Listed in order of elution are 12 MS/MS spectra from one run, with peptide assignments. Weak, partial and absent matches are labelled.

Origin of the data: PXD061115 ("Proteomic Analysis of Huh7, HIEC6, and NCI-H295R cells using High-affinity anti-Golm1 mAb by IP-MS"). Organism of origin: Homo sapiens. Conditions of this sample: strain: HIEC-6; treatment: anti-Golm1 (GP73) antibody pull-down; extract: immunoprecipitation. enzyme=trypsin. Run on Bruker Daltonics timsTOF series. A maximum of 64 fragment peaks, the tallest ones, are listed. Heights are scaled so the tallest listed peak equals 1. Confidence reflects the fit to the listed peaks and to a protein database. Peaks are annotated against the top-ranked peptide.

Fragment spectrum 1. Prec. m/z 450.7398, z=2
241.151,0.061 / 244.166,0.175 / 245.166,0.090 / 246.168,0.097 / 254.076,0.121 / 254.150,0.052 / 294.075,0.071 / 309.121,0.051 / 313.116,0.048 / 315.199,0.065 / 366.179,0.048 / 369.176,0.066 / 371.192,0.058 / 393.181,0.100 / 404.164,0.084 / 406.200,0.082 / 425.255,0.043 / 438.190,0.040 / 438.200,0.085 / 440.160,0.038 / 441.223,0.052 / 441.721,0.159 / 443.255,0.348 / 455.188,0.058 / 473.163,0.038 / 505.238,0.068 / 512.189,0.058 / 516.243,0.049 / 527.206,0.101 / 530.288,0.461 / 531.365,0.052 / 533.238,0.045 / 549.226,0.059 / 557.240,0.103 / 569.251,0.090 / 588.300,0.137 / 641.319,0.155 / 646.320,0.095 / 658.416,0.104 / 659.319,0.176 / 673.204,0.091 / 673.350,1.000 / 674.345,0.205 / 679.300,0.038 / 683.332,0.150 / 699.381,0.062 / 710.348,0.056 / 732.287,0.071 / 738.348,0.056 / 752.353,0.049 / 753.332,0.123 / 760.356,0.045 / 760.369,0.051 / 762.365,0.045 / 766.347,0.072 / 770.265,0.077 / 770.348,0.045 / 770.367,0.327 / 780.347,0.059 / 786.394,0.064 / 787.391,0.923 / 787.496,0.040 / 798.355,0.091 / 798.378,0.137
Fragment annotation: 673.350 y6; 787.391 y7; 530.288 y5; 443.255 y4; 770.367 y7-NH3; 244.166 y2; 569.251 b5-NH3; 315.199 y3; 371.192 b3
Assignment: LNE[+14.0157]SQAPK - 90%
Mods: methylation on E3 | Calculated mass: 899.4712 Da

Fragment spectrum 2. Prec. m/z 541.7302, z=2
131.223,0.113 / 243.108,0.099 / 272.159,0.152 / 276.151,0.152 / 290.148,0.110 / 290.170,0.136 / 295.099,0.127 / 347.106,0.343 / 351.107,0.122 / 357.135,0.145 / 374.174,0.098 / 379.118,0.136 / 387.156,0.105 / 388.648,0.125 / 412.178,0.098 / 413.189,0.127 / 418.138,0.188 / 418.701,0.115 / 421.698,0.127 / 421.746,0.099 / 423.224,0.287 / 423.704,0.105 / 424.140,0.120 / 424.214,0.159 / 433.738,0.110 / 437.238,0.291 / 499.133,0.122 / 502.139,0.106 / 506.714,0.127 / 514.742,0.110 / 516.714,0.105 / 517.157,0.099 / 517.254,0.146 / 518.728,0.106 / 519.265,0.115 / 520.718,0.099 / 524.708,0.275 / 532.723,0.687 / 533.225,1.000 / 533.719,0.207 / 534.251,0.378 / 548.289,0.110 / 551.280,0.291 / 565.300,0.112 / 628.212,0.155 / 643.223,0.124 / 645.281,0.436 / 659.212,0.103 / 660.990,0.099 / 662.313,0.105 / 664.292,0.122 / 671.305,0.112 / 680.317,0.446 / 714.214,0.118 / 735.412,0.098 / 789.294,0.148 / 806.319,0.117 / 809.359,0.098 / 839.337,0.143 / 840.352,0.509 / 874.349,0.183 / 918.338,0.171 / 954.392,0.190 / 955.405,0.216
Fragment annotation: nothing assigned
Assignment: unknown

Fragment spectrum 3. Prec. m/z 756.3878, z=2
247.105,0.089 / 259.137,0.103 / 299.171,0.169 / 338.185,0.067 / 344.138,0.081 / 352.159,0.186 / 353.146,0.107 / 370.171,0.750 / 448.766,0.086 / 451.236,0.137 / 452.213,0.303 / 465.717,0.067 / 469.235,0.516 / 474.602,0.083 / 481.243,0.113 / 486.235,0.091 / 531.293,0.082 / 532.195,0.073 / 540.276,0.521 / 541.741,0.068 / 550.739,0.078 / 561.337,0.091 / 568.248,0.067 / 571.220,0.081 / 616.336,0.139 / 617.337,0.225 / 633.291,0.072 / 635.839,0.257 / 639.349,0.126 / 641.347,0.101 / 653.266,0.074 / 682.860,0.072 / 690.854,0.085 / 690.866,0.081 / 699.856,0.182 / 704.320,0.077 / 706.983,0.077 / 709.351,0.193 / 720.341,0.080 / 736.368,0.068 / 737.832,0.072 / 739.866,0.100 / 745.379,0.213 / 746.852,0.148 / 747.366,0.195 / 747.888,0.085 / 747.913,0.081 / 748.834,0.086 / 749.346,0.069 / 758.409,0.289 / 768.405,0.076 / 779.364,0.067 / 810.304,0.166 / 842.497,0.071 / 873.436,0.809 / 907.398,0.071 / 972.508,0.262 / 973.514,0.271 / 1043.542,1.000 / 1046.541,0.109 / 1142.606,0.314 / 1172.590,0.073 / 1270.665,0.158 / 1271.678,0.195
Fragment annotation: 1043.542 y9; 873.436 y7; 370.171 b3; 540.276 b5; 469.235 b4; 1142.606 y10; 452.213 b4-NH3; 973.514 y8 iso1; 972.508 y8; 635.839 y11++; 745.379 y6; 1271.678 y11 iso1; 352.159 b3-H2O; 699.856 y12++; 299.171 QVA internal; 1270.665 y11; 616.336 y5; 639.349 b6; 353.146 b3-NH3; 747.888 parent-NH3++; 690.866 y12-H2O++
Assignment: [+42.0106]-AQQVAVQEQEIAR - 85%
Mods: acetylation on the N-terminus | Calculated mass: 1510.7740 Da

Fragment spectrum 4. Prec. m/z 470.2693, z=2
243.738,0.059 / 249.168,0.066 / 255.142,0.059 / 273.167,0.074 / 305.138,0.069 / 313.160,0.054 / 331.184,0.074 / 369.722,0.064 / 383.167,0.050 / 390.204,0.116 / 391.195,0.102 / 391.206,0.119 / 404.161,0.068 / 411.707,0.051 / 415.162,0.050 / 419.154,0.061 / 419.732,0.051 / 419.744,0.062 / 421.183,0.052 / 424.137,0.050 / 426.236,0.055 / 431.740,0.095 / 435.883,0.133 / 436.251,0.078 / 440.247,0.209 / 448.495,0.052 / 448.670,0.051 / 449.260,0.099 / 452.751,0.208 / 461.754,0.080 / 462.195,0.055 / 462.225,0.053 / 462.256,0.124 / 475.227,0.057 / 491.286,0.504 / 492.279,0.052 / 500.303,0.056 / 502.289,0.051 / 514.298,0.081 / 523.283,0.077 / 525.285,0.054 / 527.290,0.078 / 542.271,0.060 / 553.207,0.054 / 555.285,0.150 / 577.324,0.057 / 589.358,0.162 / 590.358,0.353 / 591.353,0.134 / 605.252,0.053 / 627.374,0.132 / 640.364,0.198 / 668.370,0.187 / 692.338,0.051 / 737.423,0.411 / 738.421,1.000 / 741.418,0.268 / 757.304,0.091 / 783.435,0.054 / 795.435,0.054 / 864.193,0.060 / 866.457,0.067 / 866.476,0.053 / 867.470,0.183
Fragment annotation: 741.418 y6; 668.370 b5; 555.285 b4; 627.374 y5; 514.298 y4; 461.754 parent-NH3++; 527.290 a4; 255.142 y2-NH3; 426.236 b3; 313.160 b2
Assignment: [+42.0106]-RNLELPR - 25%

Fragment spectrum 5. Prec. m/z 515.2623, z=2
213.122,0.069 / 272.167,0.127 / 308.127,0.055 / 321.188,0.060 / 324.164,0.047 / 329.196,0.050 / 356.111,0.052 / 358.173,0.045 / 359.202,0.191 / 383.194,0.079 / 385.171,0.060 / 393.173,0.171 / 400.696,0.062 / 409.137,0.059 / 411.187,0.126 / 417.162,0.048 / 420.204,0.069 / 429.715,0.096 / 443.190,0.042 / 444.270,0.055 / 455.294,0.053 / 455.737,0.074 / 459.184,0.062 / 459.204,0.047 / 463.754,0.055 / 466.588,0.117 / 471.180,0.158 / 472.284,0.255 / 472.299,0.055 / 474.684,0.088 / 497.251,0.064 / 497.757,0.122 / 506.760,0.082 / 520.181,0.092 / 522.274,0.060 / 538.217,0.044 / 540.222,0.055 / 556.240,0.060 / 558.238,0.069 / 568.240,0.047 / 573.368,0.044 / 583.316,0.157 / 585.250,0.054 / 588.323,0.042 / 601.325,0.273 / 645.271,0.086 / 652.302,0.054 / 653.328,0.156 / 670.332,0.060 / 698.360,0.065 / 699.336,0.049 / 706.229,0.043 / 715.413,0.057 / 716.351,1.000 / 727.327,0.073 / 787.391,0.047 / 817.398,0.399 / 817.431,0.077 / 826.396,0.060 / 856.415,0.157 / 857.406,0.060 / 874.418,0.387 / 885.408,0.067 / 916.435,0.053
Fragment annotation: 716.351 y6; 817.398 y7; 874.418 y8; 601.325 y5; 472.284 y4; 359.202 y3; 583.316 y5-H2O; 856.415 y8-H2O; 272.167 y2; 411.187 b4-H2O; 213.122 b2; 558.238 b5; 540.222 b5-H2O; 459.204 TDEI internal
Assignment: [+42.0106]-LGTDEISPR - 90%
Mods: acetylation on the N-terminus | Calculated mass: 1028.5138 Da

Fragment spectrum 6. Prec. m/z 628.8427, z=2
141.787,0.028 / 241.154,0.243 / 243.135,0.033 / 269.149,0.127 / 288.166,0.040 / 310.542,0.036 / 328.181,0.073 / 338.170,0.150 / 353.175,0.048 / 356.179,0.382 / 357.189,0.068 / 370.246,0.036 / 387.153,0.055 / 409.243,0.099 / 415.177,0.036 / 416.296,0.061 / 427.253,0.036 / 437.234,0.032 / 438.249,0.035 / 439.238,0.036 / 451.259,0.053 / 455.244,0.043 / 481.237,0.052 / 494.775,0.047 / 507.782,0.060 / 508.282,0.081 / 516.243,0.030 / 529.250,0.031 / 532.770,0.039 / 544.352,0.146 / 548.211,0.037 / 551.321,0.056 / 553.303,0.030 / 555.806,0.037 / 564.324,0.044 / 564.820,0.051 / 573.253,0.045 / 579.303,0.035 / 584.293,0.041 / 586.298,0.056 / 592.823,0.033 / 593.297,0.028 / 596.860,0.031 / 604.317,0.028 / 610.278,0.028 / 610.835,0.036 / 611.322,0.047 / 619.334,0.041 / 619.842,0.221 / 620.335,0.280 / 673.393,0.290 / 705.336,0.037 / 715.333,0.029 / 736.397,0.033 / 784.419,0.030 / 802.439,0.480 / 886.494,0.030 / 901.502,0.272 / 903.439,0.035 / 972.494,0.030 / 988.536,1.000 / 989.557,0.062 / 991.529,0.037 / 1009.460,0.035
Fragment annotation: 988.536 y8; 802.439 y6; 356.179 b3; 673.393 y5; 620.335 parent-NH3++; 901.502 y7; 241.154 a2; 619.842 parent-H2O++; 338.170 b3-H2O; 544.352 y4; 269.149 b2; 328.181 a3; 416.296 y3; 551.321 y9++; 387.153 EEQ internal; 451.259 y7++; 494.775 y8++; 455.244 b4; 584.293 b5; 427.253 a4; 370.246 QIK internal; 437.234 b4-H2O; 784.419 y6-H2O
Assignment: [+26.0157]-ELSVEEQIKR - 85%
Mods: an acetaldehyde adduct on the N-terminus | Calculated mass: 1255.6772 Da

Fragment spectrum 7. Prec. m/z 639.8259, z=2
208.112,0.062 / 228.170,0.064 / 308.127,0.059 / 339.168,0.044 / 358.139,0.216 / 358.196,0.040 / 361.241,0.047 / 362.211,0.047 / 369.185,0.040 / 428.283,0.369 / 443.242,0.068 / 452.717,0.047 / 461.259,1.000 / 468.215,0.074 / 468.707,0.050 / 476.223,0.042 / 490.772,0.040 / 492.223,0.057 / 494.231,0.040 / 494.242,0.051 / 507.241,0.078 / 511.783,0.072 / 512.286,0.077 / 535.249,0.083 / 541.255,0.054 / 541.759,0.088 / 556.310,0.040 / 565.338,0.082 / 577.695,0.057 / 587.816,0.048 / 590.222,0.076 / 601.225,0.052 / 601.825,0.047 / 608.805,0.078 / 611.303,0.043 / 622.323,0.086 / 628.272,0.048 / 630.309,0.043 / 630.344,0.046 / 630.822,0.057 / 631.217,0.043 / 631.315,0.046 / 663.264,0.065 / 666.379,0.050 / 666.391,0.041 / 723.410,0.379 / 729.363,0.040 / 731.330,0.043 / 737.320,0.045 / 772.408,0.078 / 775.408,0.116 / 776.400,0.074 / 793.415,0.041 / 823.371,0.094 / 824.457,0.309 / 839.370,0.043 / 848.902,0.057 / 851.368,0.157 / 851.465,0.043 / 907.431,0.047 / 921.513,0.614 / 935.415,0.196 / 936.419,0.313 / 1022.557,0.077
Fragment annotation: 461.259 y9++; 921.513 y9; 723.410 y7; 428.283 y4; 824.457 y8; 358.139 b3; 851.368 b8; 823.371 a8; 565.338 y5; 512.286 y10++ iso1; 1022.557 y10; 511.783 y10++; 630.822 parent-H2O++; 362.211 y7++; 631.315 parent-NH3++; 666.391 y6; 494.231 PTGTH internal
Assignment: C[+39.9949]ITPTGTHPLAK - 75%

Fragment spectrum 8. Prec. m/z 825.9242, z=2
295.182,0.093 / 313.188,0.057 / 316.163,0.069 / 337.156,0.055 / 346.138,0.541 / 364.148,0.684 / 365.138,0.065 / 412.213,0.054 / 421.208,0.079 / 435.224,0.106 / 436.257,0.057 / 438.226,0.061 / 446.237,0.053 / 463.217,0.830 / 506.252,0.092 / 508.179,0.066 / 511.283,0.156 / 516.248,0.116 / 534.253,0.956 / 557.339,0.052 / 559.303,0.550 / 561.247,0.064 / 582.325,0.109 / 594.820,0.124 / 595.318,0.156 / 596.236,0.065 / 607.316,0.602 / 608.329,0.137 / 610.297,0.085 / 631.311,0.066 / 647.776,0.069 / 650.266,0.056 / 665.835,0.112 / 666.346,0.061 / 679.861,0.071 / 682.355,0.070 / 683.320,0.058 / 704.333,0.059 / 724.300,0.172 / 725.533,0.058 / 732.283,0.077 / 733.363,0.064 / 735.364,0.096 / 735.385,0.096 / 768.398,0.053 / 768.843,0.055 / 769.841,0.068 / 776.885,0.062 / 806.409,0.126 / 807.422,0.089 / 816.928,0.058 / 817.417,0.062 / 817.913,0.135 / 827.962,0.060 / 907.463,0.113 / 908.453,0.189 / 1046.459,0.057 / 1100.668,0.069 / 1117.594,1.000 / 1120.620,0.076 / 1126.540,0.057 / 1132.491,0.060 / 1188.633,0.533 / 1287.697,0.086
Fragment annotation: 1117.594 y10; 534.253 b5; 463.217 b4; 364.148 b3; 607.316 y5; 559.303 y10++; 346.138 b3-H2O; 1188.633 y11; 511.283 PLTAQ internal; 595.318 y11++ iso1; 806.409 y7; 594.820 y11++; 516.248 b5-H2O; 907.463 y8; 435.224 a4; 735.385 y6; 1287.697 y12; 421.208 SYVA internal; 631.311 b6; 817.417 parent-NH3++; 816.928 parent-H2O++
Assignment: [+42.0106]-ASYVAPLTAQPATYR - 90%
Mods: acetylation on the N-terminus | Calculated mass: 1649.8413 Da

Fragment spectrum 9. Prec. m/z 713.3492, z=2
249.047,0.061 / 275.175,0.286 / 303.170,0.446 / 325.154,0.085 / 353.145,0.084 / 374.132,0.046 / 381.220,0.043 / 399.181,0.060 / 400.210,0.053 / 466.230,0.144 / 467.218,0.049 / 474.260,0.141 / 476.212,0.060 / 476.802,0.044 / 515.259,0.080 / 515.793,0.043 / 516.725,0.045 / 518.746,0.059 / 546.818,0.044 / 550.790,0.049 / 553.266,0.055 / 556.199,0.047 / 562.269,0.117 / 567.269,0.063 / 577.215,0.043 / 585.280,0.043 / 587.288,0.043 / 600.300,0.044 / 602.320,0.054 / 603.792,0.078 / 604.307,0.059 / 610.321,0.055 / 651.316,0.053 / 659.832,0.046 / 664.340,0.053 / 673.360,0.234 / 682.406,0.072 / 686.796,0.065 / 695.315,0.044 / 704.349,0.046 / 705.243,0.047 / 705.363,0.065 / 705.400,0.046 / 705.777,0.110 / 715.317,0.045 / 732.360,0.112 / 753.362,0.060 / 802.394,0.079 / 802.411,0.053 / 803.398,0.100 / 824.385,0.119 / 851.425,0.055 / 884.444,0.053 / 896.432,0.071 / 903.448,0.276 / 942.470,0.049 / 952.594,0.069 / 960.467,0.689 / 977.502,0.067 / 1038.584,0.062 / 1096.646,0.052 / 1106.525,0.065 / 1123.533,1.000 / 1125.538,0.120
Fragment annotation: 1123.533 y10; 960.467 y9; 303.170 b2; 275.175 a2; 903.448 y8; 673.360 y6; 466.230 b3; 474.260 y4; 824.385 b7; 562.269 y10++; 1106.525 y10-NH3; 553.266 y10-H2O++; 602.320 y5; 802.411 y7; 942.470 y9-H2O; 704.349 parent-H2O++
Assignment: [+26.0157]-IYYGTEAQIGER - 85%
Mods: an acetaldehyde adduct on the N-terminus | Calculated mass: 1424.6936 Da

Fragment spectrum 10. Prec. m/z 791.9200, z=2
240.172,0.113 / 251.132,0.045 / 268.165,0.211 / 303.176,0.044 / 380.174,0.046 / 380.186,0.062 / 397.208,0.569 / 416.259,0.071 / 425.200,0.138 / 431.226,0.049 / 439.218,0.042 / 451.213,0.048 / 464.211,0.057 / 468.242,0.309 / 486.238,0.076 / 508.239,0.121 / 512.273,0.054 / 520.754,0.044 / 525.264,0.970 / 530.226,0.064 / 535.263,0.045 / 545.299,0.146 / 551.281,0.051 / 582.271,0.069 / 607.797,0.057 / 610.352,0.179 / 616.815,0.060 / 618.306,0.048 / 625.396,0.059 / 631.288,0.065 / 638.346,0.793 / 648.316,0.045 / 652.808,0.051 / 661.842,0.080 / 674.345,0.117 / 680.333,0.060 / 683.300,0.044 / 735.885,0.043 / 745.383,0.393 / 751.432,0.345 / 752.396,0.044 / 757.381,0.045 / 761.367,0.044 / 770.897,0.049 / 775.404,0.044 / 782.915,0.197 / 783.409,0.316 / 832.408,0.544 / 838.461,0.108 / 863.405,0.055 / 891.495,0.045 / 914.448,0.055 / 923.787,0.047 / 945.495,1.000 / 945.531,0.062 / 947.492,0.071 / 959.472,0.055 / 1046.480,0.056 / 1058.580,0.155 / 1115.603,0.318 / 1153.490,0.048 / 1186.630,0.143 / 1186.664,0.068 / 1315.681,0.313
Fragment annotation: 945.495 y8; 525.264 b5; 638.346 b6; 397.208 b3; 832.408 y7; 745.383 y6; 751.432 b7; 1115.603 y10; 783.409 parent-NH3++; 1315.681 y12; 468.242 b4; 268.165 b2; 782.915 parent-H2O++; 610.352 a6; 1058.580 y9; 545.299 y4; 1186.630 y11; 508.239 b5-NH3; 674.345 y5; 240.172 a2; 838.461 b8; 416.259 y3; 451.213 b4-NH3; 891.495 b9-H2O; 303.176 y2
Assignment: [+26.0157]-LQEAGILSAEELQR - 90%
Mods: an acetaldehyde adduct on the N-terminus | Calculated mass: 1581.8362 Da

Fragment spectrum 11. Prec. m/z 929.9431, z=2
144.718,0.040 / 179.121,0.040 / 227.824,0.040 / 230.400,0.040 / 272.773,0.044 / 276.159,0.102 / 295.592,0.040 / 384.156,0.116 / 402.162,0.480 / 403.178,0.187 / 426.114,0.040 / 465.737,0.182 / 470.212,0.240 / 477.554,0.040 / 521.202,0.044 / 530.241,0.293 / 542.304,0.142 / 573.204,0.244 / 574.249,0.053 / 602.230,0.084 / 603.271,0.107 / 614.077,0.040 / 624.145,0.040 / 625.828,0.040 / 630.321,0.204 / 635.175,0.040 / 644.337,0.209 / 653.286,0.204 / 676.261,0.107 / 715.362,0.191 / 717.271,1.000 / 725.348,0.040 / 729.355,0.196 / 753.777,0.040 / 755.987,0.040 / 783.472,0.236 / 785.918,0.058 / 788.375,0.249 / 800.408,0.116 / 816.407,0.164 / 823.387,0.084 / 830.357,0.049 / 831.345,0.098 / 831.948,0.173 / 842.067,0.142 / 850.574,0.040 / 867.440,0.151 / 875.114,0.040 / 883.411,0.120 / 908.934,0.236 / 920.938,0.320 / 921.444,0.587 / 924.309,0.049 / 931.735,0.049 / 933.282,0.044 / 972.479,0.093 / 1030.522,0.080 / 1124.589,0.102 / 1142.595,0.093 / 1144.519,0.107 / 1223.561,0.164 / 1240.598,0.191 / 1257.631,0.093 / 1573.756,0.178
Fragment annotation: 717.271 b6; 921.444 parent-NH3++; 402.162 b3; 920.938 parent-H2O++; 470.212 y4-H2O; 644.337 y5; 729.355 y13++; 715.362 y6; 1240.598 y11-NH3; 465.737 y8++; 816.407 y7; 384.156 b3-H2O; 1144.519 b10; 276.159 y2; 1124.589 y10-H2O; 1142.595 y10; 1257.631 y11; 830.357 b7
Assignment: [+26.0157]-M[+15.9949]LDAEDIVNTARPDEK - 90%
Mods: an acetaldehyde adduct on the N-terminus and oxidation on M1 | Calculated mass: 1857.8778 Da

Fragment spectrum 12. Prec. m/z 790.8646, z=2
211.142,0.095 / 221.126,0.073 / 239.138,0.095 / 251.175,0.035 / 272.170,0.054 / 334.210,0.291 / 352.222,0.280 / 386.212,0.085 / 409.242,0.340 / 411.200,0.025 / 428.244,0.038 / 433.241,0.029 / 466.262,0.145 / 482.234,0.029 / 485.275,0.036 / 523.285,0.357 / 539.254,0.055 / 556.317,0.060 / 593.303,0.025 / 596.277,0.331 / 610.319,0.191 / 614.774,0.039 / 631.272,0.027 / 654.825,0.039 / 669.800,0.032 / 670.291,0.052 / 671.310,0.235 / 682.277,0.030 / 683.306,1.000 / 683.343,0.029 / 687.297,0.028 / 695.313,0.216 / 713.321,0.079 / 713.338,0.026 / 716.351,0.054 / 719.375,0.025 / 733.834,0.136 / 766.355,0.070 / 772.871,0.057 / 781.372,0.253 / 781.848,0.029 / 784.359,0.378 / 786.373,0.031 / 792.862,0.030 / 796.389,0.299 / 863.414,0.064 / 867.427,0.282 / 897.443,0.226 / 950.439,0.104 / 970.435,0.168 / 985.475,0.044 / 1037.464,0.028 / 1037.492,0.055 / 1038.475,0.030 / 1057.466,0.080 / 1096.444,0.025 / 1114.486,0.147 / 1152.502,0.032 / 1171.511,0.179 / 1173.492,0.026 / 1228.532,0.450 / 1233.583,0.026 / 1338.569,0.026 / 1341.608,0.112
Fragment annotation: 950.439 y8; 386.212 y3; 863.414 y7; 556.317 y5; 1037.492 y9; 716.351 y6; 272.170 y2; 485.275 y4; 669.800 y11++; 1152.502 y10; 781.848 parent-H2O++; 631.272 b5; 1338.569 y11; 411.200 b3-H2O; 1096.444 b9
Assignment: [+42.0106]-VTWDSSFC[+57.0215]AVNPR - 40%